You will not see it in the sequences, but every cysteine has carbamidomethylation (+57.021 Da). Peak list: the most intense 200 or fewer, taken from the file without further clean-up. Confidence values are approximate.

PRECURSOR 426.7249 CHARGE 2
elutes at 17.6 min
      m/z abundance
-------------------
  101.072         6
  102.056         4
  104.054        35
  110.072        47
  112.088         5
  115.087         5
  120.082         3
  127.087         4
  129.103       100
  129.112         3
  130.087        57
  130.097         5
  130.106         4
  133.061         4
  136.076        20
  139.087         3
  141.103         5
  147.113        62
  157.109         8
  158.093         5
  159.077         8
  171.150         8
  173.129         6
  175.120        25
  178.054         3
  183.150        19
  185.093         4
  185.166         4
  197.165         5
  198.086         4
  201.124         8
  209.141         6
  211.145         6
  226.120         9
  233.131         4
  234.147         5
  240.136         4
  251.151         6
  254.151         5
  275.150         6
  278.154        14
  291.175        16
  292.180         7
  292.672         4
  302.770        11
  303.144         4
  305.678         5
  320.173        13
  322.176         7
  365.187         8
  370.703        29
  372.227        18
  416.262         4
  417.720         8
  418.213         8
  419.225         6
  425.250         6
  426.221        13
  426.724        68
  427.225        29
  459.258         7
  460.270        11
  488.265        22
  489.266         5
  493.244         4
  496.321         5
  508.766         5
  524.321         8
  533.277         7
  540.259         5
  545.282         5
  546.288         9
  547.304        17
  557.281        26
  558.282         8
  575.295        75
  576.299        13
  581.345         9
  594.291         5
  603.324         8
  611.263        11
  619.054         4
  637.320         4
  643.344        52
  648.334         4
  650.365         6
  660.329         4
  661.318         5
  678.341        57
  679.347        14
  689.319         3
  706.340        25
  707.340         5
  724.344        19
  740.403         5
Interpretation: RYPASMK
Posterior probability: 80%
Fragment annotation:
- y1, 147.113
- y2, 278.154
- y3, 365.187
- y5, 533.277
- b2, 320.173
- b4, 488.265
- b5, 575.295
- b6, 706.340
- y1-H2O, 129.103
- y1-NH3, 130.087
- b2-NH3, 303.144
- b5-H2O, 557.281
- a1, 129.112
- a4, 460.270
- a5, 547.304
- a6, 678.341
- prec-H2O++, 417.720
- prec-NH3++, 418.213
- prec++, 426.724
- internal-AS, 159.077
- imm M, 104.054
- imm R-NH3, 112.088
- imm Y, 136.076
- prec++ iso1, 427.225
- b4 iso1, 489.266
- b5-H2O iso1, 558.282
- b5 iso1, 576.299
- a6 iso1, 679.347
- b6 iso1, 707.340
Looks chimeric with: LPPSSPQK [z=2] - b2 211.145, y3 372.227, y4 459.258, y5 546.288, y6 643.344

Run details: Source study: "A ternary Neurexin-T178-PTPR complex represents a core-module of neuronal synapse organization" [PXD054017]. The study covers Mus musculus and Rattus norvegicus. Protease: trypsin. The data were collected using HCD fragmentation.